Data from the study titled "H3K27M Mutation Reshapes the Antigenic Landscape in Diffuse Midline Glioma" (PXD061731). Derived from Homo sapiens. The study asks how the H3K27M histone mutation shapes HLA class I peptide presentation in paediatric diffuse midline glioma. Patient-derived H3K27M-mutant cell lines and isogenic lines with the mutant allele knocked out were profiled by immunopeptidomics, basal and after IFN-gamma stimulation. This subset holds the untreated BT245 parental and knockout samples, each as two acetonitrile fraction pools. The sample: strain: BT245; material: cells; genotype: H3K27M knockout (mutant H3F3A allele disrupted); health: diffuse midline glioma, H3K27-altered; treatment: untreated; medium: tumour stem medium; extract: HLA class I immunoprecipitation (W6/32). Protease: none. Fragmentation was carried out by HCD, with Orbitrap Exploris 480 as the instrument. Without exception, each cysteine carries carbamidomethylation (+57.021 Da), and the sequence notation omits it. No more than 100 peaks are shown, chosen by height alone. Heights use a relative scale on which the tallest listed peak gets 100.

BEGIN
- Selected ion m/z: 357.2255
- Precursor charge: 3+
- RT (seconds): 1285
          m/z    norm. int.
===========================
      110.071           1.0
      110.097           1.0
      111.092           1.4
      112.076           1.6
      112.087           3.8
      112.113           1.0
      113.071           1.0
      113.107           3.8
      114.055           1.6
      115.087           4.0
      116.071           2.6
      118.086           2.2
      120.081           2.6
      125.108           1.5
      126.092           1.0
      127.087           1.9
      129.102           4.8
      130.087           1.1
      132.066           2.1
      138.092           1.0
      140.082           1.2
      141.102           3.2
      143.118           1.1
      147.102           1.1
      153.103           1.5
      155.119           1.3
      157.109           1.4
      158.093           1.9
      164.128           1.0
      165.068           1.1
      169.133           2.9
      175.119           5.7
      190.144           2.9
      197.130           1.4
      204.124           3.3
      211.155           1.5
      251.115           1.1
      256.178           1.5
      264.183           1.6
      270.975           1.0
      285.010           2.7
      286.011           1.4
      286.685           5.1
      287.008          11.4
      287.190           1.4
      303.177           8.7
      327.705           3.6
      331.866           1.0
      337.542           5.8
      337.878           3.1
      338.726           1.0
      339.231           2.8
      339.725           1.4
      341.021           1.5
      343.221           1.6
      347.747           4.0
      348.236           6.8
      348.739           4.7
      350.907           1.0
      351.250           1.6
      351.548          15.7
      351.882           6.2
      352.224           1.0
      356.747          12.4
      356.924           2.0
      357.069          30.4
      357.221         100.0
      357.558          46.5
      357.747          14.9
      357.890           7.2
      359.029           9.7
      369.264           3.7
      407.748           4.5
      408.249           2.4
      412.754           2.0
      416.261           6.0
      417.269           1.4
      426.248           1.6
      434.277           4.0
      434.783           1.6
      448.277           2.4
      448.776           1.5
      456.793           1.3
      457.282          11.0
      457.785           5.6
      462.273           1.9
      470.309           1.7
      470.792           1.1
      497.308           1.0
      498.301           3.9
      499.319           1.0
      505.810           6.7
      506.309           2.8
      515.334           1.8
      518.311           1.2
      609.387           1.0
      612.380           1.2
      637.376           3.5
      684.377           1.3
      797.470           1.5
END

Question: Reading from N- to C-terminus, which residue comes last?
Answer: The residue is arginine (R).

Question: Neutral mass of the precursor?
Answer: (m/z − 1.00728) × 3 = 1068.655 Da.

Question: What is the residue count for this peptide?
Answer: It has 9 residues.

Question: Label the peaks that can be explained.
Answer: 357.221 = precursor^3 | 357.558 = precursor^3 13C | 351.548 = precursor-NH3^3 | 457.282 = y8^2 | 303.177 = y3 | 357.890 = precursor^3 13C2 | 351.882 = precursor-NH3^3 13C | 416.261 = y4 | 175.119 = y1 | 457.785 = y8^2 13C | 286.685 = y5^2 | 407.748 = y7^2 | 498.301 = b4 | 112.087 = imm R-NH3 | 369.264 = b3 | 327.705 = b5^2 | 637.376 = b5-NH3 | 120.081 = b2-NH3^2 | 408.249 = y7^2 13C | 448.277 = b8^2 | 412.754 = b7^2 | 158.093 = y1-NH3 | 470.309 = a4 | 351.250 = b3-H2O | 797.470 = y7-NH3 | 256.178 = b2 | 448.776 = b8^2 13C | 417.269 = y4 13C | 157.109 = y1-H2O | 287.190 = y5^2 13C | 684.377 = y6-NH3

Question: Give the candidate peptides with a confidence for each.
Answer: RVLERIGAR
Est. probability: 99%

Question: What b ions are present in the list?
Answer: b2, b3, b4, b5, b7 and b8.

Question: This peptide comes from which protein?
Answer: Mediator of RNA polymerase II transcription subunit 23 (MED23, Q9ULK4), residues 809 to 817.

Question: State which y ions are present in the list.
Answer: y1, y3, y4, y5, y7 and y8.